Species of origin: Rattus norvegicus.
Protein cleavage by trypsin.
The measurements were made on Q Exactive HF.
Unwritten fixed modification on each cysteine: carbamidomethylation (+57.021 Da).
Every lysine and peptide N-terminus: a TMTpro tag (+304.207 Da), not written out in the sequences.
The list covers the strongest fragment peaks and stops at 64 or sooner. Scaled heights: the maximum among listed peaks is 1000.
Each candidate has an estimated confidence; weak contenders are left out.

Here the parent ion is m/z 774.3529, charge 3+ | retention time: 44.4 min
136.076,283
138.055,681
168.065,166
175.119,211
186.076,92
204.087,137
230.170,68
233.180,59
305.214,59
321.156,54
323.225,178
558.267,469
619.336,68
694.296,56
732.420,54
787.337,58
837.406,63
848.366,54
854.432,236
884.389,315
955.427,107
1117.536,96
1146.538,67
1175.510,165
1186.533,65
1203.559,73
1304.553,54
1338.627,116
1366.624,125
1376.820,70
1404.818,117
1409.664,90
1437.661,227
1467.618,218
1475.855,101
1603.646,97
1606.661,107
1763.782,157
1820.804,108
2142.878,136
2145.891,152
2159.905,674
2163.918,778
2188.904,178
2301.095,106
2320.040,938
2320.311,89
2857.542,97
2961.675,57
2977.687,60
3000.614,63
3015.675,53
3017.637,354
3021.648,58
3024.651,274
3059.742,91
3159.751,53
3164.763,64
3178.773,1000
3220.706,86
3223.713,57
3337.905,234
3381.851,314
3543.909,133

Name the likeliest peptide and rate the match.
YRDN(+0.98)YEGYAPNDGYYR - almost certain

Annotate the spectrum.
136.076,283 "immonium Y"
138.055,681 "unassigned"
168.065,166 "unassigned"
175.119,211 "y1"
186.076,92 "unassigned"
204.087,137 "unassigned"
230.170,68 "unassigned"
233.180,59 "unassigned"
305.214,59 "whole tag"
321.156,54 "y2-NH3"
323.225,178 "unassigned"
558.267,469 "y4"
619.336,68 "unassigned"
694.296,56 "unassigned"
732.420,54 "unassigned"
787.337,58 "y6"
837.406,63 "b4-NH3"
848.366,54 "unassigned"
854.432,236 "b4"
884.389,315 "y7"
955.427,107 "y8"
1117.536,96 "unassigned"
1146.538,67 "b6"
1175.510,165 "y10"
1186.533,65 "b7-NH3"
1203.559,73 "b7"
1304.553,54 "y11"
1338.627,116 "a8"
1366.624,125 "b8"
1376.820,70 "unassigned"
1404.818,117 "unassigned"
1409.664,90 "a9"
1437.661,227 "b9"
1467.618,218 "y12"
1475.855,101 "unassigned"
1603.646,97 "unassigned"
1606.661,107 "unassigned"
1763.782,157 "b12"
1820.804,108 "b13"
2142.878,136 "unassigned"
2145.891,152 "unassigned"
2159.905,674 "unassigned"
2163.918,778 "unassigned"
2188.904,178 "unassigned"
2301.095,106 "unassigned"
2320.040,938 "unassigned"
2320.311,89 "unassigned"
2857.542,97 "unassigned"
2961.675,57 "unassigned"
2977.687,60 "unassigned"
3000.614,63 "unassigned"
3015.675,53 "unassigned"
3017.637,354 "unassigned"
3021.648,58 "unassigned"
3024.651,274 "unassigned"
3059.742,91 "unassigned"
3159.751,53 "unassigned"
3164.763,64 "unassigned"
3178.773,1000 "unassigned"
3220.706,86 "unassigned"
3223.713,57 "unassigned"
3337.905,234 "unassigned"
3381.851,314 "unassigned"
3543.909,133 "unassigned"

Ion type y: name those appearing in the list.
y1, y4, y6, y7, y8, y10, y11 and y12.

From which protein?
Synaptic vesicle glycoprotein 2B (Sv2b, Q63564), residues 6 to 21.

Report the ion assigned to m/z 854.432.
Peak m/z 854.432 -> b4: the first 4 residues (YRDN), charge 1+.

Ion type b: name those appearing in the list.
b4, b6, b7, b8, b9, b12 and b13.